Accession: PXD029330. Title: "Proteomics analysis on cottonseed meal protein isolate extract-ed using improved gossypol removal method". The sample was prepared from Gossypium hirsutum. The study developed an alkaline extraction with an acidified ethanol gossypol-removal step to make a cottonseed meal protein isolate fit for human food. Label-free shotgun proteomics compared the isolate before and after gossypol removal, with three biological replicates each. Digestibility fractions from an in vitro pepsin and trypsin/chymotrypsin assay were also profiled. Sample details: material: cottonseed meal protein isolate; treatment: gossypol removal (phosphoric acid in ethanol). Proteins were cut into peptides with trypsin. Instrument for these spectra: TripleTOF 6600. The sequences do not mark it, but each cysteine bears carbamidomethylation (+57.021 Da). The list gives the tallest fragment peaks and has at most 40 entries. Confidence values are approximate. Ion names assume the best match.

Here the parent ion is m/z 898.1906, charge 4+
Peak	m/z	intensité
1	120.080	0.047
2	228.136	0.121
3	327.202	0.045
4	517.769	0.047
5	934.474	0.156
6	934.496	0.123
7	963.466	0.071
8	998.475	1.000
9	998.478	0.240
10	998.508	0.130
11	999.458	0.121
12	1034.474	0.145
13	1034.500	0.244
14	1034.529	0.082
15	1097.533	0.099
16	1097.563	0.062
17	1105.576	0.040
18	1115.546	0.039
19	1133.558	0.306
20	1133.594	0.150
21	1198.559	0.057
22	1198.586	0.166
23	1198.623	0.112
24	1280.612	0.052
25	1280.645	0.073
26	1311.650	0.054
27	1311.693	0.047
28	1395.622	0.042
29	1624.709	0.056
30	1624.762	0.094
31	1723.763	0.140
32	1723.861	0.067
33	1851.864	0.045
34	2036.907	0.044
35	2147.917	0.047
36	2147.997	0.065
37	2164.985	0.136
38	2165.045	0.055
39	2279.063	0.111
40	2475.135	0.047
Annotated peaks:
| m/z | ion |
|---|---|
| 998.48 | y8 |
| 1097.53 | y9 +V |
| 1198.59 | y10 +T |
| 1311.69 | y11 +L |
| 228.14 | b2 +VQ |
| 327.20 | b3 +V |
| 963.47 | b9 |
| 1034.50 | b10 +A |
| 1133.56 | b11 +V |
| 1280.65 | b12 +F |
| 1624.71 | b15 +DDN |
| 2279.06 | b21 |
| 934.47 | y8-CH4SO |
| 1115.55 | b11-H2O |
| 2148.00 | b20-H2O |
| 1105.58 | a11 |
| 120.08 | imm F |
Candidates:
1. VQVVNHNGDAVFDDNVEQGQLLTVPQNFAFM[+15.9949]K, 0.90
Chemical formula: C158H241N43O51S; Theoretical neutral mass: 3588.7307 Da; Precursor error: +0.7 ppm; Intensity explained: 56%; Order not shown by the fragments: V1-Q2, V4-D9, D13-N15, V16-L21, P25-K32